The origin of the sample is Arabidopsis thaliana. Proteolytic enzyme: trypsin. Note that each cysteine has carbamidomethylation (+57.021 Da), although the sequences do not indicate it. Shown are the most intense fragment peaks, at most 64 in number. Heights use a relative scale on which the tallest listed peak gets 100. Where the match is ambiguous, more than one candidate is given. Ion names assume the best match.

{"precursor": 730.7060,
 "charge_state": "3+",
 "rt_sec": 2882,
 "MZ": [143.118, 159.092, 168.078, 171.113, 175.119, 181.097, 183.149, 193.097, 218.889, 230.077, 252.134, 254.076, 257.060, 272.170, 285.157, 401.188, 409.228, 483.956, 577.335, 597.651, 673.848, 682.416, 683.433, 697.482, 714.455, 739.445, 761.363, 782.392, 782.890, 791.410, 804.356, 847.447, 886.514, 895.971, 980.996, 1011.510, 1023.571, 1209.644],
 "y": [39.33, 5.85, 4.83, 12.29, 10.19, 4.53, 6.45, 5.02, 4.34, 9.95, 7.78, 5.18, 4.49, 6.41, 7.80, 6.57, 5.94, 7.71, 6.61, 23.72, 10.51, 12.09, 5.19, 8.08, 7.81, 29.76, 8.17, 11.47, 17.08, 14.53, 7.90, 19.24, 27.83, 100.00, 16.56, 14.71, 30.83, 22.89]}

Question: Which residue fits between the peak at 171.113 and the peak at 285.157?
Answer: Observed 114.044, residue mass 114.043, matched to asparagine (N).

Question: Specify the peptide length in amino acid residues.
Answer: 19 residues in total.

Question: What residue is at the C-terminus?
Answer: R, arginine.

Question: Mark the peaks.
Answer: y1 = 175.119, y6 = 682.416, y7 = 739.445, y8 = 886.514, y9 = 1023.571, y10 = 1209.644, y14++ = 847.447, y15++ = 895.971, b2 = 171.113, b3 = 285.157, y13-NH3++ = 782.392, a2 = 143.118, internal ND = 230.077, immonium W = 159.092, y13-NH3++ M+1 = 782.890

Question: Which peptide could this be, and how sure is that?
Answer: GINDPLQNEWHFGPSPLIR (almost certain)

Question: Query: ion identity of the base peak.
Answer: m/z 895.971 corresponds to y15++, i.e. the last 15 residues (PLQNEWHFGPSPLIR), charge 2+.

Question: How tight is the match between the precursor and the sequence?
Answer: The m/z should be 730.7079 in theory, so the error is -2.6 ppm.

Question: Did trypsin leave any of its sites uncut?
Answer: Count: 0.

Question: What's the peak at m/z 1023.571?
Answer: It is y9 at m/z 1023.571: the last 9 residues (HFGPSPLIR), charge 1+.